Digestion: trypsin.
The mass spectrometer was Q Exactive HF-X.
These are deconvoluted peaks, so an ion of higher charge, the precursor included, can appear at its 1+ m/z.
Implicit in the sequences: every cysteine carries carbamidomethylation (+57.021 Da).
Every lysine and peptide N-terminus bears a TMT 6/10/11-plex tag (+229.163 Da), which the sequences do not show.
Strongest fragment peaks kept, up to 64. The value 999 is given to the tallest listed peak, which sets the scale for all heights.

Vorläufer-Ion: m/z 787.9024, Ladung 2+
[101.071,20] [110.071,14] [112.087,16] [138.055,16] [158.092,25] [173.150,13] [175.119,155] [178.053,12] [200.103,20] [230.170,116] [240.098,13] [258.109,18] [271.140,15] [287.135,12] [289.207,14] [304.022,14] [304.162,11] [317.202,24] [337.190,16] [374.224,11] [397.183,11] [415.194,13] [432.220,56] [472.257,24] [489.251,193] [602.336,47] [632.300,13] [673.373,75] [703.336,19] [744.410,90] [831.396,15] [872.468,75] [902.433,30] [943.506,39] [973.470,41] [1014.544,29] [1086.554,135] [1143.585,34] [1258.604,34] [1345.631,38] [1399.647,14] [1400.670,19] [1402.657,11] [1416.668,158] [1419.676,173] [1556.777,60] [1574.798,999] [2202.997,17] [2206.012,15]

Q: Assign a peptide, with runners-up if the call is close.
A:
#1 SGDLAAQAAEQER [high, 99%]

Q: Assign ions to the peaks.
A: precursor 1574.798; b3 489.251; y1 175.119; y10 1086.554; tag ion 230.170; b6 744.410; b5 673.373; b7 872.468; y3 432.220; b4 602.336; y9 973.470; b8 943.506; b10 1143.585; y12 1258.604; y8 902.433; b9 1014.544; y1-17 158.092; b1 317.202; imm(Q) 101.071; y6 703.336; imm(R-17) 112.087; y7 831.396; internal AAQ 271.140; a1 289.207; y3-17 415.194; y5 632.300; y2-17 287.135; b2 374.224; y2 304.162

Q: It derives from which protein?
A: Ankyrin repeat domain-containing protein 35 (ANKRD35, Q8N283), residues 881 to 893.

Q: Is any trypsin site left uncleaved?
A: No, none.